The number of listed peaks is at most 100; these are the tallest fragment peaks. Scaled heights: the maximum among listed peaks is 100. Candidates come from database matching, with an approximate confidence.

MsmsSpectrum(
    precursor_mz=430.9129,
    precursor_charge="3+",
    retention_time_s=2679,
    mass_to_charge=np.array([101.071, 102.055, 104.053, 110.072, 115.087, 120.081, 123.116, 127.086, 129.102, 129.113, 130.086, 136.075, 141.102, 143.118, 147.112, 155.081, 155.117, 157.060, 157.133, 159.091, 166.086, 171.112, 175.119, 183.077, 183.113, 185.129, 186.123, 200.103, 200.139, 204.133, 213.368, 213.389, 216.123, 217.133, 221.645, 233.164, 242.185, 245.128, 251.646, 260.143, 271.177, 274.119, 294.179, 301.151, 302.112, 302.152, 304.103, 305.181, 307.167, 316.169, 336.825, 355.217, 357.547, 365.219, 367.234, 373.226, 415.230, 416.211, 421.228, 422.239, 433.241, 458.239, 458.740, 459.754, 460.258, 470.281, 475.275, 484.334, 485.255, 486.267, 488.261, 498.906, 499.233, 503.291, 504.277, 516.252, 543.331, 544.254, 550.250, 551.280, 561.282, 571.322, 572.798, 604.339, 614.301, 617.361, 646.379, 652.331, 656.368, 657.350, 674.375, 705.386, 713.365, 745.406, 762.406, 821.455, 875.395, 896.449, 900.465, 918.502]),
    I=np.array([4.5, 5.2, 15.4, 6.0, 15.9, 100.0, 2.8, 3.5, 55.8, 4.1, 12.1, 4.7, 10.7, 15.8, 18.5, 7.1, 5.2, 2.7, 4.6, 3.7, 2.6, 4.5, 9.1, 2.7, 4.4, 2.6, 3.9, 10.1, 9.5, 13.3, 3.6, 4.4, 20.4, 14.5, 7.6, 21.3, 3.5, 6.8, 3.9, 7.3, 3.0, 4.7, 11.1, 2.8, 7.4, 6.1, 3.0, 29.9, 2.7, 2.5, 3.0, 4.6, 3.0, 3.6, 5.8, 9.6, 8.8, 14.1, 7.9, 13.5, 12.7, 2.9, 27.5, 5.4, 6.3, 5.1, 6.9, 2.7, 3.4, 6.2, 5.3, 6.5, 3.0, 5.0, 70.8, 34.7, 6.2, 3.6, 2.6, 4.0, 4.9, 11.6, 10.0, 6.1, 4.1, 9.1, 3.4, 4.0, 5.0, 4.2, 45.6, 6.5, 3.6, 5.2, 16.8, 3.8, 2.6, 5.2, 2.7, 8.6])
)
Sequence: MKLPFGIAQTGK
Conf.: 0.50
Other candidates: MKIPFGIAQTGK, probability 0.50
Mass alone cannot separate the I and L versions.
Ions assigned for the leading candidate:
mz,ion
120.081,Imm-F
504.277,y5
129.102,y1-H2O
674.375,b6
305.181,y3
147.112,y1
143.118,internal-GI-CO
104.053,Imm-M
217.133,internal-PF-CO
416.211,y4-NH3
204.133,y2
433.241,y4
130.086,y1-NH3
200.103,internal-AQ
373.226,b3
617.361,y6
415.230,y4-H2O
918.502,y9
260.143,b2
245.128,internal-PF
460.258,y9 2+ iso1
486.267,y5-H2O
302.152,internal-PFG
459.754,y9 2+
470.281,b4
157.133,internal-IA-CO
355.217,b3-H2O
101.071,Imm-Q
171.112,internal-GI
657.350,b6-NH3
186.123,y2-H2O
821.455,y8
242.185,internal-KL
301.151,internal-AQT
185.129,internal-IA
Probably co-isolated: NISDHMKPFTEGAFK (4+), giving y2 294.179, y3 365.219, y4 422.239, y5 551.280, y6 652.331, y8 896.449

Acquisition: The sample derives from Maribacter sp. MAR_2009_72. Recorded for this sample: strain: MAR_2009_72 (DSM 29384); material: cells; medium: HaHa_100V with 0.3 g/L casamino acids; treatment: galactose; dose: 2 g/L; time: harvest at OD600 0.25. For digestion, trypsin was used. Peptides were fragmented with HCD and the spectra were recorded on Q Exactive HF.